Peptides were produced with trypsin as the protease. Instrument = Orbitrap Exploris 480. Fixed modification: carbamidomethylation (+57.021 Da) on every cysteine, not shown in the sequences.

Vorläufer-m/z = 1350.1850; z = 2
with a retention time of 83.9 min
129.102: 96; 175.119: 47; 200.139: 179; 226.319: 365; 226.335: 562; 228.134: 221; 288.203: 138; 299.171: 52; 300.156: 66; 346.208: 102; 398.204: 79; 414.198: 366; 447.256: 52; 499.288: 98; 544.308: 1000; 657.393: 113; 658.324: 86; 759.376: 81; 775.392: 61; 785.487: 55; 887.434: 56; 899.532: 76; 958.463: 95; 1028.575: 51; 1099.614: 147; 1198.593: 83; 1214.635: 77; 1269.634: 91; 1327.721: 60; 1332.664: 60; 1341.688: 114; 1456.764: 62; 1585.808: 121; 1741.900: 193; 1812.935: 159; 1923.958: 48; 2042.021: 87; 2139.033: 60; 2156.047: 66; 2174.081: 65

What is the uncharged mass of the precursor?
2698.355 Da; that is (m/z − 1.00728) times 2.

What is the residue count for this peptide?
Residue count: 25.

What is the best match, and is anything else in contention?
NIADLMTQAGVEELDAENKIPTAQK
Probability: 99%
Runners-up: nothing close

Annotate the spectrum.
[(544.31, "y5"), (414.20, "b4"), (228.13, "b2"), (1741.90, "y16"), (200.14, "a2"), (1812.94, "y17"), (1099.61, "y10"), (1585.81, "y14"), (657.39, "y6"), (346.21, "y3"), (129.10, "y1-H2O"), (958.46, "b9"), (658.32, "b6"), (759.38, "b7"), (398.20, "int. PTAQ"), (1214.64, "y11"), (899.53, "y8"), (2156.05, "b20"), (300.16, "int. IAD"), (1456.76, "y13"), (1327.72, "y12"), (2139.03, "b20-NH3"), (887.43, "b8"), (785.49, "y7"), (299.17, "b3"), (447.26, "y4"), (1028.58, "y9"), (1923.96, "y18-NH3")]